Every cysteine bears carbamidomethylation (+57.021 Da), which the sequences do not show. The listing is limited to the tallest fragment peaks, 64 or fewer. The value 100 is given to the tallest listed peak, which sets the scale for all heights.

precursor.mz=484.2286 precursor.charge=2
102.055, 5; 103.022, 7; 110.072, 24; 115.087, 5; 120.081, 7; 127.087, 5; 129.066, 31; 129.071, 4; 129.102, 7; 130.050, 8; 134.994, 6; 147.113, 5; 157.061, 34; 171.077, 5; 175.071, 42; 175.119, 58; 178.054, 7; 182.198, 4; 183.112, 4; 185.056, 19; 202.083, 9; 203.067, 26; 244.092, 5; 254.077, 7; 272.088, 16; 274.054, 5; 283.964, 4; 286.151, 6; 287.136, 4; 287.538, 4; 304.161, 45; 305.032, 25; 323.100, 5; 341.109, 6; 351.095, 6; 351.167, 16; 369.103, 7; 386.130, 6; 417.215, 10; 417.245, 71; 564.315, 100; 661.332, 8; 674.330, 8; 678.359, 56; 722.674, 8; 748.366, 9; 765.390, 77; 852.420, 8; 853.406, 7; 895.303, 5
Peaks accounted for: y1 +R = 175.119 | y2 +E = 304.161 | y3 +I = 417.245 | y4 +F = 564.315 | y5 +N = 678.359 | y6 +S = 765.390 | y7 +S = 852.420 | b2 +N(+0.98)S = 203.067 | y2-H2O = 286.151 | y2-NH3 = 287.136 | y5-NH3 = 661.332 | y6-NH3 = 748.366 | b2-H2O = 185.056 | b3-H2O = 272.088 | b4-H2O = 386.130 | a2 = 175.071 | internal SN = 202.083 | imm(E) = 102.055 | imm(F) = 120.081
Putative peptide: N(+0.98)SSNFIER, probability 0.99
Modifications: deamidation on N1 | Formula: C40H62N12O16 | Calculated monoisotopic mass: 966.4407 Da | Error: +2.0 ppm | Source protein: Zinc finger MYM-type protein 2 (ZMYM2, Q9UBW7) | Residues: 134-141 | Organism: Homo sapiens | Residues the ladder does not order: none

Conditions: The material is from Homo sapiens. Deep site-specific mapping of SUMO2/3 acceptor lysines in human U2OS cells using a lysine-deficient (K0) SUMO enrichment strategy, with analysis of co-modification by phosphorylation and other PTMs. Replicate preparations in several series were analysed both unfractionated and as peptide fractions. Sample details: strain: U2OS; material: cells; method: Q Exactive HF. The protease used was trypsin. Fragment ions were generated by HCD.